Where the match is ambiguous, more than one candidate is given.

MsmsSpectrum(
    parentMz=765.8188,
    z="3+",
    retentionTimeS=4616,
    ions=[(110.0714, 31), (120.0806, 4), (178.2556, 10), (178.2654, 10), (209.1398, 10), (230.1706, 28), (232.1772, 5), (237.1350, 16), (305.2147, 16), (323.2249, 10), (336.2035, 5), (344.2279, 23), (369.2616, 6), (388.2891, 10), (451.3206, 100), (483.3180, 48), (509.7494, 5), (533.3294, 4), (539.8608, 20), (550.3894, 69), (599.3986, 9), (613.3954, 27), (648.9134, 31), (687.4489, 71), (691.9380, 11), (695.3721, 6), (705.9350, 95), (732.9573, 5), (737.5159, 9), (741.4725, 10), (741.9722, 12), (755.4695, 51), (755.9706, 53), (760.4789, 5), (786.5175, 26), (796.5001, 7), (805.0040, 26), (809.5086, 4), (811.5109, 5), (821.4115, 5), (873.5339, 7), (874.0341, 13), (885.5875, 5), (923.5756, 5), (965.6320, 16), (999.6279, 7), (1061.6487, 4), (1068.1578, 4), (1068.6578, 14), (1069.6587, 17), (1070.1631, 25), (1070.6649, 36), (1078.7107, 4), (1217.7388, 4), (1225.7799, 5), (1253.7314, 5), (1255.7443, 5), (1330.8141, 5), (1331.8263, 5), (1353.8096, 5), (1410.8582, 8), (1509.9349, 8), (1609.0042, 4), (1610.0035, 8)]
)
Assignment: [TMTpro]-K[TMTpro]LDLFANVVHVK[TMTpro], high
Modified residues: a TMTpro tag on the N-terminus, a TMTpro tag on K1 and a TMTpro tag on K12 | Calculated mass: 2294.4296 Da | Matched intensity: 78% | Cleavages seen: 10 of 11 | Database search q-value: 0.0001 | Species: Mus musculus | Precursor neutral mass: 2294.435 Da | Order not shown by the fragments: L2-D3
Ion assignments: y1 at 451.32; y2 at 550.39; y3 at 687.45; y3^2 at 344.23; y4 at 786.52; y5 at 885.59; y6 at 999.63; y7 at 1070.66; y8 at 1217.74; y9 at 1330.81; b1 at 737.52; b1^2 at 369.26; b3 at 965.63; b3^2 at 483.32; b4 at 1078.71; b4^2 at 539.86; b5 at 1225.78; b5^2 at 613.40; b6^2 at 648.91; b7 at 1410.86; b7^2 at 705.94; b8 at 1509.93; b8^2 at 755.47; b9 at 1609.00; b9^2 at 805.00; b10^2 at 873.53; int. VH-28 at 209.14; int. VH at 237.14; int. VVH at 336.20; imm H at 110.07; imm F at 120.08; whole tag at 305.21; b8^2 M+1 at 755.97; b10^2 M+1 at 874.03; y9 M+1 at 1331.83; b9 M+1 at 1610.00

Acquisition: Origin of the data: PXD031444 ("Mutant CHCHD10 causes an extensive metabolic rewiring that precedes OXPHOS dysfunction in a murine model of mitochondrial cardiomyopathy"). organism=Mus musculus. Sample conditions: material: heart. The digesting enzyme was trypsin. Setup: Orbitrap Fusion Lumos, HCD.